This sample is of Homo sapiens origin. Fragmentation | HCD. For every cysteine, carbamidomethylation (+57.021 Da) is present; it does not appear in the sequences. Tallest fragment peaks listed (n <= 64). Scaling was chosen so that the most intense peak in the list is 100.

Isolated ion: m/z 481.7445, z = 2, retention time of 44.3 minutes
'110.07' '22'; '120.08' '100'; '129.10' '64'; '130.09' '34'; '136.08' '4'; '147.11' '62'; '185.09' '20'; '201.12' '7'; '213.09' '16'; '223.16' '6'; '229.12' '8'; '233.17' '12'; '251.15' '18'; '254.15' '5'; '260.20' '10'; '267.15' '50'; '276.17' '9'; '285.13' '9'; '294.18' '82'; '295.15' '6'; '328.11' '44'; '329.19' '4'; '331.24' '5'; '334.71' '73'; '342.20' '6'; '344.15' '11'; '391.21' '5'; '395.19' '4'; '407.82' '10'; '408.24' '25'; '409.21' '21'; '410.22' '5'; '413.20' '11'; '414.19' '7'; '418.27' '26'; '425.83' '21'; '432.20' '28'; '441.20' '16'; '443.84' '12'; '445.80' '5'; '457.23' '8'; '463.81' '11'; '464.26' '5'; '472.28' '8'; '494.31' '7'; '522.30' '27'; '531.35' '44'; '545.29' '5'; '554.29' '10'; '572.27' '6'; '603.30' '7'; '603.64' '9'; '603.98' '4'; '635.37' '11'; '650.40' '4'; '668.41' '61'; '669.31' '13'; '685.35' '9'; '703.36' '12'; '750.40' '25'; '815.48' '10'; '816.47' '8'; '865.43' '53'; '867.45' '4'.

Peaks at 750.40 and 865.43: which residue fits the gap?
The gap comes to 115.03. The residue that fits is aspartate (D), residue mass 115.03.

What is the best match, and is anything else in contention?
* PDDLLN[Deamidated]FK (prob. 99%)

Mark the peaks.
mz,ion
120.08,immonium F
294.18,y2+
129.10,y1-H2O+
147.11,y1+
865.43,y7+
328.11,b3+
130.09,y1-NH3+
750.40,y6+
409.21,y3+
185.09,a2+
213.09,b2+
441.20,b4+
669.31,b6+
344.15,int DDL
635.37,y5+
413.20,a4+
554.29,b5+
276.17,y2-H2O+
229.12,int DL
457.23,int DDLL
201.12,int DL-CO
342.20,int DLL

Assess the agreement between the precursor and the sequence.
The deviation from the calculated m/z of 481.7451 is -1.3 ppm.